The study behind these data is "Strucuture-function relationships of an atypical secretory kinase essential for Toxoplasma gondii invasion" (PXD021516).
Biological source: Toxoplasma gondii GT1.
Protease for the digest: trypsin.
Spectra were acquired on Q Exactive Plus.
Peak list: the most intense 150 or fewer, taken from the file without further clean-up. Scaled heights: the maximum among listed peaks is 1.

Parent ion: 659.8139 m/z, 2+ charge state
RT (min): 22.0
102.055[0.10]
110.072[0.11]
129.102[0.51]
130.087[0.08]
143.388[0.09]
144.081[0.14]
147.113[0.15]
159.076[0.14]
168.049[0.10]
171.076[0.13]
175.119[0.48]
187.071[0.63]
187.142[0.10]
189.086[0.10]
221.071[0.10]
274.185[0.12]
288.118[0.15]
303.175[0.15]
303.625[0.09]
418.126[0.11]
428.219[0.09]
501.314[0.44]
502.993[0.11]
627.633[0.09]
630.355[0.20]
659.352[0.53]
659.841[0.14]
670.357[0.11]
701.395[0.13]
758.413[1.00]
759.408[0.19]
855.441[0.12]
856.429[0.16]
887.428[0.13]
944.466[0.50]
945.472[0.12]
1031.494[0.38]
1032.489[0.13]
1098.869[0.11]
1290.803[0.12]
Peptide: GETSGEGAEGAVVR 99%
Formula: C52H87N17O23
Monoisotopic mass: 1317.6161 Da
Precursor mass error: -2.1 ppm
Share of listed intensity explained: 57%
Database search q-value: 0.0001
Protein: Putative 5'-3' exoribonuclease (TGGT1_305780, S7UGZ8)
Species: Toxoplasma gondii
Precursor neutral mass: 1317.613 Da
Stretches of unproven order: G1-E2, G5-E6, G10-V12
Assignments: 102.055 [imm E] | 159.076 [a2] | 171.076 [internal-TS-18] | 175.119 [y1] | 187.071 [b2] | 189.086 [internal-TS] | 274.185 [y2] | 288.118 [b3] | 501.314 [y5] | 630.355 [y6] | 701.395 [y7] | 758.413 [y8] | 944.466 [y10] | 945.472 [y10 iso1] | 1031.494 [y11] | 1032.489 [y11 iso1]